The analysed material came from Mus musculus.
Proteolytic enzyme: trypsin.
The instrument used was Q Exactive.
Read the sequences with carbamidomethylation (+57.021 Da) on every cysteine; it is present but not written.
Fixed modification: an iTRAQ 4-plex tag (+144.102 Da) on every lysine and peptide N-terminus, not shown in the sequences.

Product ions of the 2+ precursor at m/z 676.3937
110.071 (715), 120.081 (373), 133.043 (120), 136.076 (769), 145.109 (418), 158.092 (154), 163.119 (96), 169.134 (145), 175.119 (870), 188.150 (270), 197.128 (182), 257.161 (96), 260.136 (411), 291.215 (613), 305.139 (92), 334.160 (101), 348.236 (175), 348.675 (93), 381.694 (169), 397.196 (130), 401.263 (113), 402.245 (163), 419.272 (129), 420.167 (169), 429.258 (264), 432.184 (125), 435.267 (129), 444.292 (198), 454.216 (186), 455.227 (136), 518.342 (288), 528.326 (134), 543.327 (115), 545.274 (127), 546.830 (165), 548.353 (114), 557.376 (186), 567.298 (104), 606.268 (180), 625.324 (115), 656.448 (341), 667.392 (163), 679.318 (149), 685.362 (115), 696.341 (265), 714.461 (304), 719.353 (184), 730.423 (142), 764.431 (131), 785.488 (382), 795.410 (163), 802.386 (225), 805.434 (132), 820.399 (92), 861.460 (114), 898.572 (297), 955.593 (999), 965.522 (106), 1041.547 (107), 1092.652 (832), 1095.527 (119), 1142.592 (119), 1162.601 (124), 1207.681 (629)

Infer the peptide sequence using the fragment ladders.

The neutral mass of the precursor (m/z 676.3937, 2+) is 1350.773 Da.

y-ion ladder, read starting at the C-terminus, from H2O plus a proton (19.018):
y1 175.119: +156.101 = R
y? 444.292: +269.173 = possibly L/I + R (order not shown)
y? 557.376: +113.084 = L/I
y? 656.448: +99.072 = V
y? 785.488: +129.040 = E
y? 898.572: +113.084 = L/I
y? 955.593: +57.021 = G
y? 1092.652: +137.059 = H
Whole peptide (MH+) minus the last y ion: 259.13 = D with the terminal +144.10

We read the b series from the N-terminus, starting from a proton (1.007):
b1 260.136: +259.129 = D with the terminal +144.10
b2 397.196: +137.060 = H
b3 454.216: +57.020 = G
b4 567.298: +113.082 = L/I
b5 696.341: +129.043 = E
b6 795.410: +99.069 = V
b8 965.522: +170.112 = possibly A + V, or G + L/I (order not shown)
How far from the last b ion to MH+ minus water? 368.25 = a gap of unknown composition

Across the two ladders, b 965.522 to the complement of y 444.292: 57.03 = G
Across the two ladders, b 965.522 to the complement of y 175.119: 212.15 = possibly L/I + V (order not shown)

Sequence with mass gaps: DHGLEVLG{212.15}R. Read L as L or I.

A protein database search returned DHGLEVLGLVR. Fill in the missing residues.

- LV: calculated 212.152, observed 212.15
The whole peptide comes to 1350.774 Da, against 1350.773 measured.

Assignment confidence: 0.99
Matched peaks:
mz,ion
175.119,y1 +R
444.292,y4 +GLV
557.376,y5 +L
656.448,y6 +V
785.488,y7 +E
898.572,y8 +L
955.593,y9 +G
1092.652,y10 +H
546.830,y10 2+
260.136,b1 +D
397.196,b2 +H
454.216,b3 +G
567.298,b4 +L
696.341,b5 +E
348.675,b5 2+
795.410,b6 +V
965.522,b8 +LG
158.092,y1-NH3
257.161,y2-NH3
667.392,parent-H2O 2+
110.071,H immonium
145.109,tag ion